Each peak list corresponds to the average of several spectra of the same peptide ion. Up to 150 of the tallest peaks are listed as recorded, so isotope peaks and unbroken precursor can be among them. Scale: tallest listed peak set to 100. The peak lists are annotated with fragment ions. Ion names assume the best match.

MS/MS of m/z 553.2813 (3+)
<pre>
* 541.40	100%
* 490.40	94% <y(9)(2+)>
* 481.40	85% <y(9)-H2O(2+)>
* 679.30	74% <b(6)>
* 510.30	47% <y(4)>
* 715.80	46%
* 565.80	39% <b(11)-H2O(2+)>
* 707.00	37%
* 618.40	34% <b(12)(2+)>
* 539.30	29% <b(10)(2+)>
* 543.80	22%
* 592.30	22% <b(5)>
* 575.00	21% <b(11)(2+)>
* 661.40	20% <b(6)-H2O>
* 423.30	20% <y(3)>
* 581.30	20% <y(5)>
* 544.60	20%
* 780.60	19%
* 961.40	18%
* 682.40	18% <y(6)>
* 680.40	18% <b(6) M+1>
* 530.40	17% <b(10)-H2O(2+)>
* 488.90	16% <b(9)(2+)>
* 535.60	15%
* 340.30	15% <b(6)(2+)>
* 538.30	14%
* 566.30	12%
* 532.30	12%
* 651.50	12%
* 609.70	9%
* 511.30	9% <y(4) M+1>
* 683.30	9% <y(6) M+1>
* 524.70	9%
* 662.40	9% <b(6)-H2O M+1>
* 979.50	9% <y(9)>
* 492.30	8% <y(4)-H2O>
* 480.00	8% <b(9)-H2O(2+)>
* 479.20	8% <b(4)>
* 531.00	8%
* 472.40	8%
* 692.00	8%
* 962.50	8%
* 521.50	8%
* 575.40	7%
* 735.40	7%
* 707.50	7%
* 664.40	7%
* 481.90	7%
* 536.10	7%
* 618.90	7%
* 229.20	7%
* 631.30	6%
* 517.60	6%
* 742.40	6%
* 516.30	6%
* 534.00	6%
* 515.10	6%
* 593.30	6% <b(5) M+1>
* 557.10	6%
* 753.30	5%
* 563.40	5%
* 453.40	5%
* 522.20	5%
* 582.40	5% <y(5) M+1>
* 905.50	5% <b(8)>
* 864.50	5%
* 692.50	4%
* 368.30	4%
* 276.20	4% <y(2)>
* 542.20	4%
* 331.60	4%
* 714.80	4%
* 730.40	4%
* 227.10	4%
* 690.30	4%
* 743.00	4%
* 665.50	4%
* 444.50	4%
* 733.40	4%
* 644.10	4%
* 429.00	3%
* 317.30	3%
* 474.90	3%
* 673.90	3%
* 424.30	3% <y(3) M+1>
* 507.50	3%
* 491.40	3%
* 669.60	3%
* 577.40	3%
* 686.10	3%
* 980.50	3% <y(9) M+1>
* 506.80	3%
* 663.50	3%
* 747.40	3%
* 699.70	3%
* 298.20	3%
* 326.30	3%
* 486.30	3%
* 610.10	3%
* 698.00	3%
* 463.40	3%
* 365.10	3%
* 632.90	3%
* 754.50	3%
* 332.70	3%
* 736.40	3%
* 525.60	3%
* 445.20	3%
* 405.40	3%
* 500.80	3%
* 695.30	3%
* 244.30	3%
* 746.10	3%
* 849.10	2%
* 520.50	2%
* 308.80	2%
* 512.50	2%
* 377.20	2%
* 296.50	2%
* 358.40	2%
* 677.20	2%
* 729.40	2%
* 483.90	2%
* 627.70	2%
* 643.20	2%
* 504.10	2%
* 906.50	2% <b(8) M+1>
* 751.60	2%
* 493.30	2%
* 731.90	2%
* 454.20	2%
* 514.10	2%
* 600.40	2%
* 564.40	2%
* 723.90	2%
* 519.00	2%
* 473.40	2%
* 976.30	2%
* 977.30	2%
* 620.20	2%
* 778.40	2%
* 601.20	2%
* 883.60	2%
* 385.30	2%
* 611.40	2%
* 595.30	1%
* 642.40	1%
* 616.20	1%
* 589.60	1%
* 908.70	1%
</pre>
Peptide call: HNLNLSPEATASFTR (prob. 99%)
Chemical formula: C71H112N22O24 | Theoretical neutral mass: 1656.8220 Da | Explained intensity: 48% | From protein: Probable proteasome subunit beta type-4 (SPAC31A2.04c, Q09720) | Protein positions: 71-85

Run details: Species of origin: Schizosaccharomyces pombe. For these spectra the fragmentation method was CID. Fragment masses are of low resolution, good to about 0.5 m/z.